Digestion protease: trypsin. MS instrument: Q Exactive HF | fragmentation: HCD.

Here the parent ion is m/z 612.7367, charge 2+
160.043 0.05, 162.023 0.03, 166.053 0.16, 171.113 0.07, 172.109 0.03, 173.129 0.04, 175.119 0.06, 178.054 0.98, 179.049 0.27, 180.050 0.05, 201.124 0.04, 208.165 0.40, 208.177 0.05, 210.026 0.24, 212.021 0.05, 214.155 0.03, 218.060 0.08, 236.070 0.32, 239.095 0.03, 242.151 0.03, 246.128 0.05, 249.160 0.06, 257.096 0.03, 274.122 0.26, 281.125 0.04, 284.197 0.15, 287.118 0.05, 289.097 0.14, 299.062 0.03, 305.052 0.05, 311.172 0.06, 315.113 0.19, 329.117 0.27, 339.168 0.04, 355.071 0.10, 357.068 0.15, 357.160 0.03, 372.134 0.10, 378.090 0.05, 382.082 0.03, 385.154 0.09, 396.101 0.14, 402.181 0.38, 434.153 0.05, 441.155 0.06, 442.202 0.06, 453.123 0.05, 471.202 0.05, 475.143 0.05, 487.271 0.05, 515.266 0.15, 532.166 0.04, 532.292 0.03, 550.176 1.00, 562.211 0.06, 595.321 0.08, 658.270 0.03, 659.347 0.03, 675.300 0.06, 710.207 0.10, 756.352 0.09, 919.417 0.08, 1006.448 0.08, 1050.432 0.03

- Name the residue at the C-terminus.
  C, cysteine.

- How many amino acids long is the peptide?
  Length: 10 residues.

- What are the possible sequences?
  LC[Carbamidomethyl]QLC[Carbamidomethyl]PGC[Carbamidomethyl]GC[Carbamidomethyl]
Probability: 99%

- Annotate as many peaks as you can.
  179.049 → y_1
218.060 → y_2-H2O
236.070 → y_2
246.128 → a_2
274.122 → b_2
315.113 → int C[Carbamidomethyl]PG
372.134 → int PGC[Carbamidomethyl]G
378.090 → y_3-H2O
385.154 → b_3-NH3
396.101 → y_3
402.181 → b_3
453.123 → y_4
475.143 → int C[Carbamidomethyl]PGC[Carbamidomethyl]
487.271 → a_4
515.266 → b_4
550.176 → y_5
562.211 → int C[Carbamidomethyl]QLC[Carbamidomethyl]
658.270 → b_5-NH3
675.300 → b_5
710.207 → y_6

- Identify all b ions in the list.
  b2, b3, b4 and b5.

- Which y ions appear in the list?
  y1, y2, y3, y4, y5 and y6.